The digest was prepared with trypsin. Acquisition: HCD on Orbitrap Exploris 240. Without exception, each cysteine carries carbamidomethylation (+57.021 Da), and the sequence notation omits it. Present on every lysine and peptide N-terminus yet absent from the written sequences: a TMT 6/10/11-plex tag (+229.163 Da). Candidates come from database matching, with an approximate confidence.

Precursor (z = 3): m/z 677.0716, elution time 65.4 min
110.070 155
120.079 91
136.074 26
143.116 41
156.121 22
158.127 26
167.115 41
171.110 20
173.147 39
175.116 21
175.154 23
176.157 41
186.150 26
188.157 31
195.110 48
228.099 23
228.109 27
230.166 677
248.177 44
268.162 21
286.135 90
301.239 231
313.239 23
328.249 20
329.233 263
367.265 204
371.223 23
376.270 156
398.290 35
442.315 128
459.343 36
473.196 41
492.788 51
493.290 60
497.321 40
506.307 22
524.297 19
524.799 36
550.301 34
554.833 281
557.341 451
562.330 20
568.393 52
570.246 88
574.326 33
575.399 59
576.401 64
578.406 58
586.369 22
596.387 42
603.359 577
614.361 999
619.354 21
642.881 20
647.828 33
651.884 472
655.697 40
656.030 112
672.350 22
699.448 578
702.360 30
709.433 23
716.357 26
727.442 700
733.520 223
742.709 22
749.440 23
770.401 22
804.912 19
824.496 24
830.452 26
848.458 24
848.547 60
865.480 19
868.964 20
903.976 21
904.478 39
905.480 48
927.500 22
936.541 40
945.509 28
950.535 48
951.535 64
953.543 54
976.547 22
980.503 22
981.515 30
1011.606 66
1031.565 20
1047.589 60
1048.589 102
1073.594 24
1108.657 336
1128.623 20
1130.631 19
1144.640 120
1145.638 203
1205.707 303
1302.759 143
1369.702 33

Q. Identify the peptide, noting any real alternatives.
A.
* VLDGIPPPYDKK: 0.99

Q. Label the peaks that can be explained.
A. 376.27 = y1; 733.52 = y2; 367.27 = y2^2; 848.55 = y3; 1011.61 = y4; 506.31 = y4^2; 1108.66 = y5; 554.83 = y5^2; 1205.71 = y6; 603.36 = y6^2; 1302.76 = y7; 651.88 = y7^2; 329.23 = b1; 442.32 = b2; 557.34 = b3; 614.36 = b4; 727.44 = b5; 824.50 = b6; 642.88 = y7-18^2; 709.43 = b5-18; 301.24 = a1; 586.37 = a4; 699.45 = a5; 143.12 = internal-GI-28; 167.12 = internal-PP-28; 171.11 = internal-GI; 195.11 = internal-PP; 268.16 = internal-GIP; 286.14 = internal-LDG; 473.20 = internal-PPYD; 570.25 = internal-PPPYD; 830.45 = internal-PPYDK; 927.50 = internal-PPPYDK; 136.07 = immonium Y; 230.17 = tag ion

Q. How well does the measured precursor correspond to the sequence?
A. Calc. m/z 677.0815, error -14.7 ppm.

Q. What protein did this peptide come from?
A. Large ribosomal subunit protein uL13 (Rpl13a, P19253), residues 104 to 115; number of other genes with the same peptide: 1.

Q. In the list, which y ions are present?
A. y1, y2, y3, y4, y5, y6 and y7.

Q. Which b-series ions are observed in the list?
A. b1, b2, b3, b4, b5 and b6.